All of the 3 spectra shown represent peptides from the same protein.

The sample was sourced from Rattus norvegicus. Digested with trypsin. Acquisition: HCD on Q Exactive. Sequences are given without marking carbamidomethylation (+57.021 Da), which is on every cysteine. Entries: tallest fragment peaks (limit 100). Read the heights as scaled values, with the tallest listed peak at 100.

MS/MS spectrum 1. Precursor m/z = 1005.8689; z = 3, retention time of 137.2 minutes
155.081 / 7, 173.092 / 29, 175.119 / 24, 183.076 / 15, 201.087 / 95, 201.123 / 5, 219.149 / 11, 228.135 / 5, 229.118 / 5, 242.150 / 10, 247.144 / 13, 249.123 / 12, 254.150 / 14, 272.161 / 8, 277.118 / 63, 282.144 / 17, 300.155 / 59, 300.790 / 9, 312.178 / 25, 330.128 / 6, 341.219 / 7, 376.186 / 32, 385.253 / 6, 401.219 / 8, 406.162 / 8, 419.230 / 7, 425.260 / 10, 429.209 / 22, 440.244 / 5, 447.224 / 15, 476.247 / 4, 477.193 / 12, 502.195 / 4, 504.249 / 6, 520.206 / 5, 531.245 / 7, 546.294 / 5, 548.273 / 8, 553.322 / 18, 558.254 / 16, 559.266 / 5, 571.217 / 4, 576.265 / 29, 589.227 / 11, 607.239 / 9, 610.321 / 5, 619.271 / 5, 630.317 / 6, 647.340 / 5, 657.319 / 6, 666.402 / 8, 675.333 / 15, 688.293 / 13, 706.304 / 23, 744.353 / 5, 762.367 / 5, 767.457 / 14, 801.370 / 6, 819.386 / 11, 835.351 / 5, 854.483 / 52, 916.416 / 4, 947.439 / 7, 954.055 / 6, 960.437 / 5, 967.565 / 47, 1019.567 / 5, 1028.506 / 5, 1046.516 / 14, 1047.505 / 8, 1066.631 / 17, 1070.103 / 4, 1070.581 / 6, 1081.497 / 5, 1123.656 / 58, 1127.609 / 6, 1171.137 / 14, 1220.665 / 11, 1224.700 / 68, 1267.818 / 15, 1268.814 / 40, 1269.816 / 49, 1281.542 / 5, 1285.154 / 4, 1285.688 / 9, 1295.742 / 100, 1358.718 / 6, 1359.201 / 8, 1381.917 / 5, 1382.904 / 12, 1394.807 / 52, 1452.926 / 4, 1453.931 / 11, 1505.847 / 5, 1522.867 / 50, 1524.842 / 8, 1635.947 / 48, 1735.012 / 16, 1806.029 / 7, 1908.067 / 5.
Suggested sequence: EAVFEVSDTMTAVLQVATGVISTLQIHR [almost certain]
Interpreted peaks:
173.092: a2
175.119: y1
183.076: b2-H2O
201.087: b2
201.123: internal-IS
219.149: internal-VF-CO
228.135: internal-QV
229.118: internal-EV
242.150: internal-LQ
247.144: internal-VF
249.123: internal-FE-CO
272.161: a3
277.118: internal-FE
282.144: b3-H2O
300.155: b3
312.178: y2
341.219: internal-VLQ
376.186: internal-VFE
419.230: y7-NH3 2+
425.260: y3
429.209: b4-H2O
447.224: b4
548.273: a5
553.322: y4
558.254: b5-H2O
576.265: b5
647.340: a6
657.319: b6-H2O
666.402: y5
675.333: b6
744.353: b7-H2O
762.367: b7
767.457: y6
854.483: y7
954.055: y18 2+
960.437: b9-H2O
967.565: y8
1019.567: y19 2+
1066.631: y9
1070.103: y20 2+
1123.656: y10
1127.609: y21 2+
1171.137: y22 2+
1220.665: y23 2+
1224.700: y11
1295.742: y12
1358.718: y25 2+
1394.807: y13
1505.847: y14-NH3
1522.867: y14
1635.947: y15
1735.012: y16

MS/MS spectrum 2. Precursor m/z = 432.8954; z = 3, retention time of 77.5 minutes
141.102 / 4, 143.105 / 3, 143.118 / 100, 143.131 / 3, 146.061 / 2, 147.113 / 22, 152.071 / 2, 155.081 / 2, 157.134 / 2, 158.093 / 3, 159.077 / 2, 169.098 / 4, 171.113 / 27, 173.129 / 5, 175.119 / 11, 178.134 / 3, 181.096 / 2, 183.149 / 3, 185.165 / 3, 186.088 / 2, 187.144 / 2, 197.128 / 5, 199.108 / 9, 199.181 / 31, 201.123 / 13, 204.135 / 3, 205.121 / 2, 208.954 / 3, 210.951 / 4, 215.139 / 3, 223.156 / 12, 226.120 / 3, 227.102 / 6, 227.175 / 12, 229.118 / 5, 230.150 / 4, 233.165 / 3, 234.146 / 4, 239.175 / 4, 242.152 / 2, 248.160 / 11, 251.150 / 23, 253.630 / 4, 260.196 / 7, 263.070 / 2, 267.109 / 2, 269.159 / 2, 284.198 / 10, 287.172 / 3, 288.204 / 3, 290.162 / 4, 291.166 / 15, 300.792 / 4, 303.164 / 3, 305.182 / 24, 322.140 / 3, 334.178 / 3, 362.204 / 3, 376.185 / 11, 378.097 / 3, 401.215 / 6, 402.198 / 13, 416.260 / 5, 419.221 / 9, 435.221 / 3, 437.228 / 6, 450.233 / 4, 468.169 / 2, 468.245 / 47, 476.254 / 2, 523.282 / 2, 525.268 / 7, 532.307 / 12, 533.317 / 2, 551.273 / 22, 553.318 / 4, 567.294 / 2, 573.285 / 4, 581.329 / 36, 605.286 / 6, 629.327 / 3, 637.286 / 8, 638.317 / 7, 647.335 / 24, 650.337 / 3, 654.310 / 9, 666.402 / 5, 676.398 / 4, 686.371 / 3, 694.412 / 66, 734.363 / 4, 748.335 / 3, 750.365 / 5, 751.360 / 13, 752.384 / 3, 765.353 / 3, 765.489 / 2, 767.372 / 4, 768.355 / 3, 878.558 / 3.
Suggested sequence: HLWNVDLQGSK [almost certain]
Interpreted peaks:
147.113: y1
223.156: a2
234.146: y2
251.150: b2
291.166: y3
401.215: y4-H2O
402.198: y4-NH3
419.221: y4
437.228: b3
532.307: y5
551.273: b4
629.327: y6-H2O
647.335: y6
650.337: b5
748.335: b6-NH3
Further peaks fit a co-eluting peptide: TPGAMEHELVLHQLR/4 at m/z 433.48, with y1 175.119, b2 199.108, y2 288.204, y3 416.260, y4 553.318, y5 666.402, y7 878.558

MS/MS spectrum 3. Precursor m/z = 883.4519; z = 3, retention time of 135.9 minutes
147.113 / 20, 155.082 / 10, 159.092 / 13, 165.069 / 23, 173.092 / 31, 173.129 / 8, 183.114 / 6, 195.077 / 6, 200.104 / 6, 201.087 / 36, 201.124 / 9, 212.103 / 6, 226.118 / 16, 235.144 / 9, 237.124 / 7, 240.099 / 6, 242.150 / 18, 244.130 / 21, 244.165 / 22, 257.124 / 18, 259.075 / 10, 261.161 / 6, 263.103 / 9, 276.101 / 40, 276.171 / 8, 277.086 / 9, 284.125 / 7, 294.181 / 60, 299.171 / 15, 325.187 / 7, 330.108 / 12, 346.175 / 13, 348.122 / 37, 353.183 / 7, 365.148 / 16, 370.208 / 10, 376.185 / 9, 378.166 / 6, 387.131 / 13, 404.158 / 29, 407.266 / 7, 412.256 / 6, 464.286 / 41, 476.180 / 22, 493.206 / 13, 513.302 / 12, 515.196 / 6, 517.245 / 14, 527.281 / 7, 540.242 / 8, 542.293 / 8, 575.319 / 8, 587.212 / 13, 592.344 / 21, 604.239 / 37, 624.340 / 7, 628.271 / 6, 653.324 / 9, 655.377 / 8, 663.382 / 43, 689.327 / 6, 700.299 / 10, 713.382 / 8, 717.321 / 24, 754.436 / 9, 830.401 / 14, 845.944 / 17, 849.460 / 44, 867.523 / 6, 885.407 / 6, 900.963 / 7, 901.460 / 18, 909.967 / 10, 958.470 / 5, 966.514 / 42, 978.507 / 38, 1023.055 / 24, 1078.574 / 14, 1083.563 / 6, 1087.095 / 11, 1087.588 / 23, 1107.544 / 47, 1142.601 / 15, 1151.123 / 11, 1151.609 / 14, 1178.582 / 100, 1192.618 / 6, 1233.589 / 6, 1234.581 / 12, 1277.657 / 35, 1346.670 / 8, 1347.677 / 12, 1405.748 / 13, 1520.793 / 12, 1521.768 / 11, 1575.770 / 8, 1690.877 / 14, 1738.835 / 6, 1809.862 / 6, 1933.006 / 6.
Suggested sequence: AEM(+15.99)QQILQGLDKVAEEWAQGIFK [almost certain]
Interpreted peaks:
147.113: y1
159.092: immonium W
173.092: a2
200.104: internal-AQ
201.087: b2
242.150: internal-QI
244.130: internal-DK
257.124: internal-QQ
259.075: internal-EM(+15.99)-H2O
261.161: internal-IF
276.101: internal-M(+15.99)Q
276.171: y2-H2O
277.086: internal-EM(+15.99)
284.125: b3-CH4SO
294.181: y2
299.171: internal-LQG
330.108: b3-H2O
348.122: b3
370.208: internal-QQI
404.158: internal-M(+15.99)QQ
407.266: y3
412.256: internal-ILQG
464.286: y4
476.180: b4
517.245: internal-M(+15.99)QQI
540.242: b5-CH4SO
575.319: y5-NH3
587.212: b5-NH3
592.344: y5
604.239: b5
653.324: b6-CH4SO
663.382: y6
689.327: a6
700.299: b6-NH3
717.321: b6
830.401: b7
845.944: y15 2+
849.460: y7
900.963: y16-H2O 2+
901.460: y16-NH3 2+
909.967: y16 2+
958.470: b8
966.514: y17 2+
978.507: y8
1023.055: y18 2+
1078.574: y19-NH3 2+
1087.095: y19 2+
1087.588: y19 2+ M+1
1107.544: y9
1142.601: y20-NH3 2+
1151.123: y20 2+
1178.582: y10
1277.657: y11
1405.748: y12
1690.877: y15

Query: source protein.
Argininosuccinate lyase (Asl, P20673).

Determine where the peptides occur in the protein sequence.
HLWNVDLQGSK (33-43), AEMQQILQGLDKVAEEWAQGIFK (58-80), EAVFEVSDTMTAVLQVATGVISTLQIHR (330-357).

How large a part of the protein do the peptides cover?
62 out of 461 residues (13%).